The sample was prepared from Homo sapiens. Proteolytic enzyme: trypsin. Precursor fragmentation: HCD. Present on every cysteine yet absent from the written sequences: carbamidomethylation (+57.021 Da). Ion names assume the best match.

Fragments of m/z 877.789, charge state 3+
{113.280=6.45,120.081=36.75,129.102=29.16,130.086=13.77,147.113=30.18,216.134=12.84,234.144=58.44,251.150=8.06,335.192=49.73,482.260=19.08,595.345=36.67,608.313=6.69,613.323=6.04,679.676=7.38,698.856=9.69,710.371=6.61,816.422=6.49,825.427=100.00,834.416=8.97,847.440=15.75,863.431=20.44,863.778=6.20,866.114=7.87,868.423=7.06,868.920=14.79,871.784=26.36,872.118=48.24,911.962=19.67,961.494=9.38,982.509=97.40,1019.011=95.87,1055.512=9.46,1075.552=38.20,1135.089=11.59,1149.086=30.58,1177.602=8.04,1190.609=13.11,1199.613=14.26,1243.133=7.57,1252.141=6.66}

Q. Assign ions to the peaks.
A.
147.113 y1+
234.144 y2+
335.192 y3+
482.260 y4+
595.345 y5+
710.371 y6+
825.427 y15++
251.150 b2+
982.509 b8+
613.323 b10++
698.856 b12++
847.440 b15++
911.962 b16++
961.494 b17++
1019.011 b18++
1075.552 b19++
1149.086 b20++
1199.613 b21++
1243.133 b22++
129.102 y1-H2O+
130.086 y1-NH3+
216.134 y2-H2O+
816.422 y15-H2O++
1190.609 b21-H2O++
871.784 precursor-H2O+++
872.118 precursor-NH3+++
120.081 immonium F

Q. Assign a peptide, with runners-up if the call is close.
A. IHAREIFDSRGNPTVEVDLFTSK - 99%

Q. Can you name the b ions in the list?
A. b2, b8, b10, b12, b15, b16, b17, b18, b19, b20, b21 and b22.

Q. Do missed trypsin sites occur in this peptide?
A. Cleavage was missed after R4 and R10, for a total of 2.